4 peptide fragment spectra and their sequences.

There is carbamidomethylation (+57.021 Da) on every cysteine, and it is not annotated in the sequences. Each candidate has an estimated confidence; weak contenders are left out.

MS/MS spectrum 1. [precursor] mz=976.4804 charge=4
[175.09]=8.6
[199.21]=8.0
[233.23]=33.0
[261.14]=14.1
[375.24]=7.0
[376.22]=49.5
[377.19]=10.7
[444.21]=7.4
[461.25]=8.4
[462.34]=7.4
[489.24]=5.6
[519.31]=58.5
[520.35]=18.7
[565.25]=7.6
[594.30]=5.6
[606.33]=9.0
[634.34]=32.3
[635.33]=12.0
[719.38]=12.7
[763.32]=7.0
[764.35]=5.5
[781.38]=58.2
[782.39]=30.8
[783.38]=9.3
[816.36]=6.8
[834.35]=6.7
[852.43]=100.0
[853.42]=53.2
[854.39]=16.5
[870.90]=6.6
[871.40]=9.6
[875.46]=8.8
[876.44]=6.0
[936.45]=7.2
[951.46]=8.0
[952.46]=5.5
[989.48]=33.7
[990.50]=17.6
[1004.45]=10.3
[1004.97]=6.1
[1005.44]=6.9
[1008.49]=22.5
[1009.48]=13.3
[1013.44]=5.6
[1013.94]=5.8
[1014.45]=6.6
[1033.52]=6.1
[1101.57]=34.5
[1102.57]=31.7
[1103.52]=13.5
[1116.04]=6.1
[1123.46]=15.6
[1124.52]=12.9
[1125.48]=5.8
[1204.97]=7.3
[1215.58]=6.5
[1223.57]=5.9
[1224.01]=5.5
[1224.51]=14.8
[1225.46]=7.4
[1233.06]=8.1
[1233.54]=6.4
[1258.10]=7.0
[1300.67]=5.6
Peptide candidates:
- FIDLPGIWQHLTVHQSQIDESSFTDGVAFDGSSIR (90%)
Species: Trichodesmium erythraeum
Peak identities:
[175.09]=8.6 <y1>
[199.21]=8.0 <n/a>
[233.23]=33.0 <a2>
[261.14]=14.1 <b2>
[375.24]=7.0 <y3>
[376.22]=49.5 <b3>
[377.19]=10.7 <b3 isotope>
[444.21]=7.4 <y4-H2O>
[461.25]=8.4 <a4>
[462.34]=7.4 <n/a>
[489.24]=5.6 <b4>
[519.31]=58.5 <y5>
[520.35]=18.7 <y5 isotope>
[565.25]=7.6 <n/a>
[594.30]=5.6 <n/a>
[606.33]=9.0 <n/a>
[634.34]=32.3 <y6>
[635.33]=12.0 <y6 isotope>
[719.38]=12.7 <n/a>
[763.32]=7.0 <y7-H2O>
[764.35]=5.5 <n/a>
[781.38]=58.2 <y7>
[782.39]=30.8 <y7 isotope>
[783.38]=9.3 <n/a>
[816.36]=6.8 <n/a>
[834.35]=6.7 <y8-H2O>
[852.43]=100.0 <y8>
[853.42]=53.2 <y8 isotope>
[854.39]=16.5 <n/a>
[870.90]=6.6 <n/a>
[871.40]=9.6 <n/a>
[875.46]=8.8 <n/a>
[876.44]=6.0 <n/a>
[936.45]=7.2 <n/a>
[951.46]=8.0 <y9>
[952.46]=5.5 <y9 isotope>
[989.48]=33.7 <n/a>
[990.50]=17.6 <n/a>
[1004.45]=10.3 <n/a>
[1004.97]=6.1 <n/a>
[1005.44]=6.9 <n/a>
[1008.49]=22.5 <y10>
[1009.48]=13.3 <y10 isotope>
[1013.44]=5.6 <n/a>
[1013.94]=5.8 <n/a>
[1014.45]=6.6 <n/a>
[1033.52]=6.1 <n/a>
[1101.57]=34.5 <n/a>
[1102.57]=31.7 <n/a>
[1103.52]=13.5 <n/a>
[1116.04]=6.1 <n/a>
[1123.46]=15.6 <y11 or y21^2+>
[1124.52]=12.9 <n/a>
[1125.48]=5.8 <n/a>
[1204.97]=7.3 <n/a>
[1215.58]=6.5 <n/a>
[1223.57]=5.9 <b21^2+>
[1224.01]=5.5 <n/a>
[1224.51]=14.8 <y12>
[1225.46]=7.4 <y12 isotope>
[1233.06]=8.1 <y23-NH3^2+ or y23-H2O^2+>
[1233.54]=6.4 <n/a>
[1258.10]=7.0 <n/a>
[1300.67]=5.6 <n/a>

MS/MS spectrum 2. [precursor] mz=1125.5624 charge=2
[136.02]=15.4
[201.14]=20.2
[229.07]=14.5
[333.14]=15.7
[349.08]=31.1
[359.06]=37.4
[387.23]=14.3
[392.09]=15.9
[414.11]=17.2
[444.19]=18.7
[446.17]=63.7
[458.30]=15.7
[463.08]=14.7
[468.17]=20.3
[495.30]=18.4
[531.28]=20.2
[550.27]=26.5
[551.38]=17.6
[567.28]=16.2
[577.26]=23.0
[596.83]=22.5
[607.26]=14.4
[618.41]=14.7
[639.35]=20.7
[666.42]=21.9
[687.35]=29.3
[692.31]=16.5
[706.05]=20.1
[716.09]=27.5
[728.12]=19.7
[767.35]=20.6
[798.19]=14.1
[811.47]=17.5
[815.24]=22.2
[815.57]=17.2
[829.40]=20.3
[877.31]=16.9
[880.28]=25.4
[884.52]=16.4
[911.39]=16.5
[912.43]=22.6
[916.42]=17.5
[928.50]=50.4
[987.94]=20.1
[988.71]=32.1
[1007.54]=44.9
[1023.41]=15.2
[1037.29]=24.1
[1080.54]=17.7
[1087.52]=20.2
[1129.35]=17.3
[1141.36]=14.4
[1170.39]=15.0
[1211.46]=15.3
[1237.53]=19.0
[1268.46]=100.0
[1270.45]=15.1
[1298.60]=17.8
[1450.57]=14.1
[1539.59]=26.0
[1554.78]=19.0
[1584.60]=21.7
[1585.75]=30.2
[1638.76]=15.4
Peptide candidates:
- FANYVAGENDQIIQQLSPSR (90%)
Species: Trichodesmium erythraeum
Peak identities:
[136.02]=15.4 <immonium Y>
[201.14]=20.2 <b2-H2O>
[229.07]=14.5 <n/a>
[333.14]=15.7 <b3>
[349.08]=31.1 <n/a>
[359.06]=37.4 <y3>
[387.23]=14.3 <n/a>
[392.09]=15.9 <n/a>
[414.11]=17.2 <n/a>
[444.19]=18.7 <n/a>
[446.17]=63.7 <y4>
[458.30]=15.7 <n/a>
[463.08]=14.7 <n/a>
[468.17]=20.3 <a4>
[495.30]=18.4 <n/a>
[531.28]=20.2 <n/a>
[550.27]=26.5 <n/a>
[551.38]=17.6 <n/a>
[567.28]=16.2 <a5>
[577.26]=23.0 <b5-H2O>
[596.83]=22.5 <n/a>
[607.26]=14.4 <n/a>
[618.41]=14.7 <n/a>
[639.35]=20.7 <n/a>
[666.42]=21.9 <b6>
[687.35]=29.3 <y6>
[692.31]=16.5 <n/a>
[706.05]=20.1 <n/a>
[716.09]=27.5 <n/a>
[728.12]=19.7 <n/a>
[767.35]=20.6 <n/a>
[798.19]=14.1 <n/a>
[811.47]=17.5 <n/a>
[815.24]=22.2 <y7>
[815.57]=17.2 <n/a>
[829.40]=20.3 <n/a>
[877.31]=16.9 <n/a>
[880.28]=25.4 <n/a>
[884.52]=16.4 <n/a>
[911.39]=16.5 <y8-NH3>
[912.43]=22.6 <n/a>
[916.42]=17.5 <n/a>
[928.50]=50.4 <y8>
[987.94]=20.1 <n/a>
[988.71]=32.1 <n/a>
[1007.54]=44.9 <y18-H2O^2+>
[1023.41]=15.2 <n/a>
[1037.29]=24.1 <n/a>
[1080.54]=17.7 <n/a>
[1087.52]=20.2 <n/a>
[1129.35]=17.3 <n/a>
[1141.36]=14.4 <n/a>
[1170.39]=15.0 <n/a>
[1211.46]=15.3 <n/a>
[1237.53]=19.0 <n/a>
[1268.46]=100.0 <n/a>
[1270.45]=15.1 <n/a>
[1298.60]=17.8 <n/a>
[1450.57]=14.1 <n/a>
[1539.59]=26.0 <n/a>
[1554.78]=19.0 <n/a>
[1584.60]=21.7 <y14>
[1585.75]=30.2 <n/a>
[1638.76]=15.4 <y15-NH3>

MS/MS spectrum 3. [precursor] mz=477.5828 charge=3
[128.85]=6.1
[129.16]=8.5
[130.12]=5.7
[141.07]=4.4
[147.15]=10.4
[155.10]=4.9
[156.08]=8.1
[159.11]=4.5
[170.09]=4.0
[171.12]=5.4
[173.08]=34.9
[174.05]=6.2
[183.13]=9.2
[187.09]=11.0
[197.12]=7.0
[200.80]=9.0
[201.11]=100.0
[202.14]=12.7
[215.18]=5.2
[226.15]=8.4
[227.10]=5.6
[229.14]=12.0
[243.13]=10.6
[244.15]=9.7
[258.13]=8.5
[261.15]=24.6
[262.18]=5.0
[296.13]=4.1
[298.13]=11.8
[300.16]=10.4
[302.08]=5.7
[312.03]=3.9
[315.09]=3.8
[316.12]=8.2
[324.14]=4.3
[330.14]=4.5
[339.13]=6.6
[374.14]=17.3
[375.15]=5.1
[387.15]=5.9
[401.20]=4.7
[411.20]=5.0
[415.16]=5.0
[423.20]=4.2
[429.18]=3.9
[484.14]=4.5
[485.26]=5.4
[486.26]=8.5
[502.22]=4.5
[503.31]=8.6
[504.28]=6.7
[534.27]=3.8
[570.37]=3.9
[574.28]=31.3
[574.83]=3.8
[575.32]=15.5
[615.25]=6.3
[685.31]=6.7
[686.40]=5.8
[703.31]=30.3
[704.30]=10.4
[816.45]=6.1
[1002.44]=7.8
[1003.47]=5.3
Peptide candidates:
- DISLGEIEAELNK (99%)
Species: Trichodesmium erythraeum
Peak identities:
[128.85]=6.1 <n/a>
[129.16]=8.5 <y1-H2O>
[130.12]=5.7 <n/a>
[141.07]=4.4 <n/a>
[147.15]=10.4 <y1>
[155.10]=4.9 <n/a>
[156.08]=8.1 <n/a>
[159.11]=4.5 <n/a>
[170.09]=4.0 <n/a>
[171.12]=5.4 <n/a>
[173.08]=34.9 <n/a>
[174.05]=6.2 <n/a>
[183.13]=9.2 <n/a>
[187.09]=11.0 <n/a>
[197.12]=7.0 <n/a>
[200.80]=9.0 <n/a>
[201.11]=100.0 <a2>
[202.14]=12.7 <n/a>
[215.18]=5.2 <n/a>
[226.15]=8.4 <n/a>
[227.10]=5.6 <n/a>
[229.14]=12.0 <b2>
[243.13]=10.6 <y2-H2O>
[244.15]=9.7 <n/a>
[258.13]=8.5 <n/a>
[261.15]=24.6 <y2>
[262.18]=5.0 <n/a>
[296.13]=4.1 <n/a>
[298.13]=11.8 <b3-H2O>
[300.16]=10.4 <n/a>
[302.08]=5.7 <n/a>
[312.03]=3.9 <n/a>
[315.09]=3.8 <n/a>
[316.12]=8.2 <b3>
[324.14]=4.3 <n/a>
[330.14]=4.5 <n/a>
[339.13]=6.6 <n/a>
[374.14]=17.3 <y3>
[375.15]=5.1 <y3 isotope>
[387.15]=5.9 <n/a>
[401.20]=4.7 <a4>
[411.20]=5.0 <b4-H2O>
[415.16]=5.0 <n/a>
[423.20]=4.2 <n/a>
[429.18]=3.9 <n/a>
[484.14]=4.5 <n/a>
[485.26]=5.4 <y4-H2O>
[486.26]=8.5 <b5>
[502.22]=4.5 <n/a>
[503.31]=8.6 <y4>
[504.28]=6.7 <n/a>
[534.27]=3.8 <n/a>
[570.37]=3.9 <n/a>
[574.28]=31.3 <y5>
[574.83]=3.8 <n/a>
[575.32]=15.5 <n/a>
[615.25]=6.3 <b6>
[685.31]=6.7 <y6-H2O>
[686.40]=5.8 <n/a>
[703.31]=30.3 <y6>
[704.30]=10.4 <y6 isotope>
[816.45]=6.1 <y7>
[1002.44]=7.8 <y9>
[1003.47]=5.3 <y9 isotope>

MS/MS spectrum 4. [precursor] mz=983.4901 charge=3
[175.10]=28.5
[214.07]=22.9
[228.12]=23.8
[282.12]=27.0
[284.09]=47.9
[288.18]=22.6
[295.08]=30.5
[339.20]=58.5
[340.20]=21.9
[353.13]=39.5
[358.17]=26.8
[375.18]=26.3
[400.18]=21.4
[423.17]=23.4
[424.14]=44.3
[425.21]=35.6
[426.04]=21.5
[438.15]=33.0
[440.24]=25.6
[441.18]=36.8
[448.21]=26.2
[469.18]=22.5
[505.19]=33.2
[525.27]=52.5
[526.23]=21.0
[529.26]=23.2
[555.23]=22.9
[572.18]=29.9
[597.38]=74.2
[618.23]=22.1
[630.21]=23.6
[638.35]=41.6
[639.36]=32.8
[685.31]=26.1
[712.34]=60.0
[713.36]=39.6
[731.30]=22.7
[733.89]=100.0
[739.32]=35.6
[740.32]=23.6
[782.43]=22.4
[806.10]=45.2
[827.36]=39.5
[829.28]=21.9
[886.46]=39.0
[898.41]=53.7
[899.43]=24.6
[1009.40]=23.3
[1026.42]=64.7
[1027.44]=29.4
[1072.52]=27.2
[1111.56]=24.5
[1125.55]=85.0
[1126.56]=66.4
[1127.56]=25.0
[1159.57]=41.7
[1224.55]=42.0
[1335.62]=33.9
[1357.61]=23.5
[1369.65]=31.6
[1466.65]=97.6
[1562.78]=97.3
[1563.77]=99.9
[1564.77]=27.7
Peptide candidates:
- GEGAAMMPIAGGELTPIQVVQADDTAHLR (90%)
Species: Trichodesmium erythraeum
Peak identities:
[175.10]=28.5 <y1>
[214.07]=22.9 <n/a>
[228.12]=23.8 <n/a>
[282.12]=27.0 <n/a>
[284.09]=47.9 <n/a>
[288.18]=22.6 <y2>
[295.08]=30.5 <n/a>
[339.20]=58.5 <n/a>
[340.20]=21.9 <n/a>
[353.13]=39.5 <n/a>
[358.17]=26.8 <a5>
[375.18]=26.3 <n/a>
[400.18]=21.4 <n/a>
[423.17]=23.4 <n/a>
[424.14]=44.3 <n/a>
[425.21]=35.6 <y3>
[426.04]=21.5 <n/a>
[438.15]=33.0 <n/a>
[440.24]=25.6 <n/a>
[441.18]=36.8 <n/a>
[448.21]=26.2 <n/a>
[469.18]=22.5 <n/a>
[505.19]=33.2 <n/a>
[525.27]=52.5 <n/a>
[526.23]=21.0 <n/a>
[529.26]=23.2 <n/a>
[555.23]=22.9 <y15^3+>
[572.18]=29.9 <n/a>
[597.38]=74.2 <y5>
[618.23]=22.1 <n/a>
[630.21]=23.6 <b7-H2O>
[638.35]=41.6 <n/a>
[639.36]=32.8 <n/a>
[685.31]=26.1 <b15-H2O^2+ or b15-NH3^2+>
[712.34]=60.0 <y6>
[713.36]=39.6 <n/a>
[731.30]=22.7 <n/a>
[733.89]=100.0 <n/a>
[739.32]=35.6 <n/a>
[740.32]=23.6 <n/a>
[782.43]=22.4 <n/a>
[806.10]=45.2 <n/a>
[827.36]=39.5 <y7>
[829.28]=21.9 <n/a>
[886.46]=39.0 <n/a>
[898.41]=53.7 <y8>
[899.43]=24.6 <y8 isotope>
[1009.40]=23.3 <y9-NH3>
[1026.42]=64.7 <y9>
[1027.44]=29.4 <y9 isotope>
[1072.52]=27.2 <n/a>
[1111.56]=24.5 <n/a>
[1125.55]=85.0 <y10>
[1126.56]=66.4 <y10 isotope>
[1127.56]=25.0 <n/a>
[1159.57]=41.7 <n/a>
[1224.55]=42.0 <y11>
[1335.62]=33.9 <n/a>
[1357.61]=23.5 <n/a>
[1369.65]=31.6 <n/a>
[1466.65]=97.6 <n/a>
[1562.78]=97.3 <y14>
[1563.77]=99.9 <y14 isotope>
[1564.77]=27.7 <n/a>

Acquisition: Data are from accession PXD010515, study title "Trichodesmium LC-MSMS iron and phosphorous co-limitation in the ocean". Species sampled: Trichodesmium erythraeum IMS101. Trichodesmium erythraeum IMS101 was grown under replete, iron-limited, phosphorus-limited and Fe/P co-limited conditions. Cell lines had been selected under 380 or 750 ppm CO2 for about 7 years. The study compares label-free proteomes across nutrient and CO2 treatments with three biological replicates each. Recorded for this sample: strain: IMS101. Proteins were digested with trypsin. Instrument used: Orbitrap Fusion. Low-resolution MS/MS; allow 0.5 m/z on fragment masses.